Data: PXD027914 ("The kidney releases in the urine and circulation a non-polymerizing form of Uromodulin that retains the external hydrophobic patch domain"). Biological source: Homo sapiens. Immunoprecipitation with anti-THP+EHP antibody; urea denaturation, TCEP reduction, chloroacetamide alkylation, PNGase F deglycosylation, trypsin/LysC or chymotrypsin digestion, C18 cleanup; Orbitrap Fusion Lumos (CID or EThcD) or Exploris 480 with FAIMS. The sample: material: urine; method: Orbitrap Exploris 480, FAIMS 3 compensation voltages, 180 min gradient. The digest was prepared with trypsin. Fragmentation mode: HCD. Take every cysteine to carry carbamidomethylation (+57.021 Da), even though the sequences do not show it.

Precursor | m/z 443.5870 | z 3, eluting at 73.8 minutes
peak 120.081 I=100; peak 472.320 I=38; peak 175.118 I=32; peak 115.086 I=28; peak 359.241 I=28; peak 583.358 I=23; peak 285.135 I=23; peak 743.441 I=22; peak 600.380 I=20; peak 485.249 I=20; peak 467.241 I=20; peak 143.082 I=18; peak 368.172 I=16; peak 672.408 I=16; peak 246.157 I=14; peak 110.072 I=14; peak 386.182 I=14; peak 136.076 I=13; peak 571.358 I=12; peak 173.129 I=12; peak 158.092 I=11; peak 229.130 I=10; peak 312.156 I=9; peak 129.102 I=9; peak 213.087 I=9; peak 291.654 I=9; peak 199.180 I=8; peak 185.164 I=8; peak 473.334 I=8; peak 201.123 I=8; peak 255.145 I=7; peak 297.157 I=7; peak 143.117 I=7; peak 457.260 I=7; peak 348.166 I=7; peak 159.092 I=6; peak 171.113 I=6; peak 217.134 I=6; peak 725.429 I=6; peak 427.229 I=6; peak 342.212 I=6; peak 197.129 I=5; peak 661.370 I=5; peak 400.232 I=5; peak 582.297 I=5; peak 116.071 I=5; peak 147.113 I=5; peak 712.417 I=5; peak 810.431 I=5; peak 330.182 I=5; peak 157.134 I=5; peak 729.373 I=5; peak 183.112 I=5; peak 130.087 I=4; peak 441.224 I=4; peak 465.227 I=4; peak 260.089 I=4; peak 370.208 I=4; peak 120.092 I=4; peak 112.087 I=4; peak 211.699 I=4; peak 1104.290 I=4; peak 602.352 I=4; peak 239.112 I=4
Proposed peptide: FHTVPFQLLAR
Confidence: 99%
Also possible: none in contention
Precursor mass error: -0.7 ppm
Matched intensity: 60%
Bonds covered: 9 of 10
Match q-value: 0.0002
Stretches of unproven order: F1-H2
Interpreted peaks: {"imm H": 110.072, "imm R-NH3": 112.087, "imm F": 120.081, "y1-NH3": 158.092, "TV-CO internal": 173.129, "y1": 175.118, "TV-H2O internal": 183.112, "VP internal": 197.129, "TV internal": 201.123, "y2-NH3": 229.130, "HT internal": 239.112, "y2": 246.157, "b2": 285.135, "b5 2+": 291.654, "y3-NH3": 342.212, "y3": 359.241, "b3-H2O": 368.172, "b3": 386.182, "b4-H2O": 467.241, "y4": 472.320, "b4": 485.249, "b5": 582.297, "y5-NH3": 583.358, "y5": 600.380, "b6": 729.373}